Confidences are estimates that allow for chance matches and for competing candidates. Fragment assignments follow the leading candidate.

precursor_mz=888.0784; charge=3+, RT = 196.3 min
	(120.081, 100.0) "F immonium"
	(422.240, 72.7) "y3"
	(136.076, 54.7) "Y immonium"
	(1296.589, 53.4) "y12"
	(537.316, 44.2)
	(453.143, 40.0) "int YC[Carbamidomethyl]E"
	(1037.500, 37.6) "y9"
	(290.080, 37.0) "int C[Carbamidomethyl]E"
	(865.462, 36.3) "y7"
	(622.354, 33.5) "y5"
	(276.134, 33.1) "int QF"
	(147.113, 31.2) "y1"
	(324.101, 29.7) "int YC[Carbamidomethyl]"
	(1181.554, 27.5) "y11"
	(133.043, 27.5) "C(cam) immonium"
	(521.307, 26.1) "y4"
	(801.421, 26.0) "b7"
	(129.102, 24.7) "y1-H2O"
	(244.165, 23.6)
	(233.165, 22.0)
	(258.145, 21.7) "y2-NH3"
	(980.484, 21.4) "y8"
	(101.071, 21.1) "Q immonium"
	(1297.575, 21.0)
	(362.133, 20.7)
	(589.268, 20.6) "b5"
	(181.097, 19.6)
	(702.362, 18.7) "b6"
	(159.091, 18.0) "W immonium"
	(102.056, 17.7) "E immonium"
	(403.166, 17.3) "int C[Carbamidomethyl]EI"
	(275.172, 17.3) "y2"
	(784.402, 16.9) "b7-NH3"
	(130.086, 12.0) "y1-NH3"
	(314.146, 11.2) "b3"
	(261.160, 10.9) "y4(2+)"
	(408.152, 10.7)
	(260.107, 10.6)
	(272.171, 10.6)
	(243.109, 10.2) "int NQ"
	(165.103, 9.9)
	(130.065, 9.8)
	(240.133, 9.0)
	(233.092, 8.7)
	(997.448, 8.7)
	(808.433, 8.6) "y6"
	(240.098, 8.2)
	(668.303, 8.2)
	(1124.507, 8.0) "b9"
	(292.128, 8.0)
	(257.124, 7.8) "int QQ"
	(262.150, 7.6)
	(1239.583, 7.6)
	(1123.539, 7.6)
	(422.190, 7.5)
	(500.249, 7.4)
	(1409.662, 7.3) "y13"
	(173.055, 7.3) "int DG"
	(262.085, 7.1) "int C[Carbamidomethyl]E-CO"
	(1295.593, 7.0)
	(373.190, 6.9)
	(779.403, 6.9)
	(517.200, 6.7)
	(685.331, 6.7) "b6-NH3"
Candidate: ANQQFLVYC[Carbamidomethyl]EIDGSGN[Deamidated]GWTVFQK
Match confidence: 99%
Modified residues: carbamidomethylation on C9 and deamidation on N16; Formula: C119H172N30O38S; Monoisotopic mass: 2661.2170 Da; Precursor error: -1.3 ppm; Matched intensity: 75%; Bond coverage: 17 of 22; Protein: Fibrinogen gamma chain (FGG, P02679); Location: 200-222; Order taken from the database: A1-Q3, Q4-F5, Y8-C9, G13-S14

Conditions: organism=Homo sapiens. Conditions of this sample: material: tumor tissue; clinical group: papillary craniopharyngioma. The proteins were cleaved with trypsin. Instrument: Q Exactive Plus, HCD.